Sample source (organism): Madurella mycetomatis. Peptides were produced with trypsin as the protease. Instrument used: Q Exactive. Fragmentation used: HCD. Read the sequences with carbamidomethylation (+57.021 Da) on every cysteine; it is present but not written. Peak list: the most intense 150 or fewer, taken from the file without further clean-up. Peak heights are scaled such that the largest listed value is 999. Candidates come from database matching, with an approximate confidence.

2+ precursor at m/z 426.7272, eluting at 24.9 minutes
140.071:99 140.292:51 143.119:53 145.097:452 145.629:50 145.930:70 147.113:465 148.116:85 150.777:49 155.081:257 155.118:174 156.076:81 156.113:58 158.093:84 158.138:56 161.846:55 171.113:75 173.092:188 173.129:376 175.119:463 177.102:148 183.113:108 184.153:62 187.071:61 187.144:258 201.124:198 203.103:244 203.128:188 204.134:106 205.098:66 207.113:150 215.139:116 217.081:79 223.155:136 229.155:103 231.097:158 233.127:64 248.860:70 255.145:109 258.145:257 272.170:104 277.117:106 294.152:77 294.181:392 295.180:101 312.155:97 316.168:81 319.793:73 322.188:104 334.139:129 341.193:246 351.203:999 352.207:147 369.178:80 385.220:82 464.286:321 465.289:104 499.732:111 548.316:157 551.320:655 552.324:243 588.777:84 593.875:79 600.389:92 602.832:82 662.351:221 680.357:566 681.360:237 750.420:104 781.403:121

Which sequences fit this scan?
ATESLGFK
Probability correct: 99%
Lower-ranked matches: n/a

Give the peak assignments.
351.203: y3, 551.320: y5, 680.357: y6, 147.113: y1, 145.097: a2, 294.181: y2, 173.129: internal-SL-CO, 464.286: y4, 155.081: b2-H2O, 258.145: internal-SLG, 203.103: internal-TE-CO, 552.324: y5 iso1, 681.360: y6 iso1, 662.351: y6-H2O, 201.124: internal-SL, 173.092: b2, 231.097: internal-TE, 177.102: internal-GF-CO, 352.207: y3 iso1, 781.403: y7, 183.113: internal-SL-H2O, 465.289: y4 iso1, 148.116: y1 iso1, 217.081: internal-ES, 171.113: internal-LG, 205.098: internal-GF, 143.119: internal-LG-CO

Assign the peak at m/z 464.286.
The peak at m/z 464.286 belongs to y4, i.e. the last 4 residues (LGFK), charge 1+.